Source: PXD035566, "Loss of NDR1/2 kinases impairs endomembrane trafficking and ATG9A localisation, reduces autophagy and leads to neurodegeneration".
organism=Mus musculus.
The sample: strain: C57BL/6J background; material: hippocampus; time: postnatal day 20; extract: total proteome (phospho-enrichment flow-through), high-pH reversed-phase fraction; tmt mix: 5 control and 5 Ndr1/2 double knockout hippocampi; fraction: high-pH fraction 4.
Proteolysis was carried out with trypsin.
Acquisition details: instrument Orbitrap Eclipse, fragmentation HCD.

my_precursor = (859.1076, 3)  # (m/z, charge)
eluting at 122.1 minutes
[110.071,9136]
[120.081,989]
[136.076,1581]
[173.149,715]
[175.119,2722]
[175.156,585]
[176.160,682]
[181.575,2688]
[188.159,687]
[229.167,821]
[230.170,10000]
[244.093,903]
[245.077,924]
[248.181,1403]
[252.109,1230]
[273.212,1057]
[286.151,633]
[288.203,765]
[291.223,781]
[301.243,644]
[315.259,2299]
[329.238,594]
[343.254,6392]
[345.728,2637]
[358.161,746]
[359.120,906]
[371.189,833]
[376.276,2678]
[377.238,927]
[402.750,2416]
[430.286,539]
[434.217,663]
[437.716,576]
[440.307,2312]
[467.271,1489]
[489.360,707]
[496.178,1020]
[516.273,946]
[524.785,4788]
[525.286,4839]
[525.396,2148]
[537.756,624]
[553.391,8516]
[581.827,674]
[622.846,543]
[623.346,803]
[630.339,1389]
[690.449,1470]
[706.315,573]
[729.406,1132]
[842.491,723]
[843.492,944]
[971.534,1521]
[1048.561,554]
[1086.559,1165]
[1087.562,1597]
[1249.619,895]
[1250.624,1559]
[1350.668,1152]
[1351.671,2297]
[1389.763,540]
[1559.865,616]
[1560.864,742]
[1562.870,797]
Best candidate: (+229.16)-IPIHNEDITYDELVLM(+15.99)MQR, 95%
Modified residues: a TMT 6/10/11-plex tag on the N-terminus and oxidation on M16 | Formula: C110[13C]4H184N27[15N]O35S2 | Calculated mass: 2574.3025 Da | Error: -0.6 ppm | Explained intensity: 74% | Cleavages seen: 9 of 18 | Protein: TFG protein (Tfg, Q9Z1A1) | Residues: 24-42 | Stretches of unproven order: I8-M16, M17-Q18
Ion assignments:
whole tag	230.170
Imm-H	110.071
b3	553.391
b1	343.254
b7++ isotope	525.286
b7++	524.785
y1	175.119
b4++	345.728
b5++	402.750
b2	440.307
a1	315.259
a3	525.396
Imm-Y	136.076
y8-CH4SO	971.534
b6++	467.271
b4	690.449
y5-CH4SO	630.339
internal HN	252.109
y9-CH4SO	1086.559
y11-CH4SO	1350.668
y6-CH4SO	729.406
internal HNED	496.178
b7-NH3++	516.273
internal ED	245.077
internal NED	359.120
internal NE	244.093
y10-CH4SO	1249.619
b9-H2O++ isotope	623.346
internal EDI	358.161
y7-CH4SO	842.491
y3	434.217
y2-NH3	286.151
internal PIHNED	706.315
b7	1048.561
b9-H2O++	622.846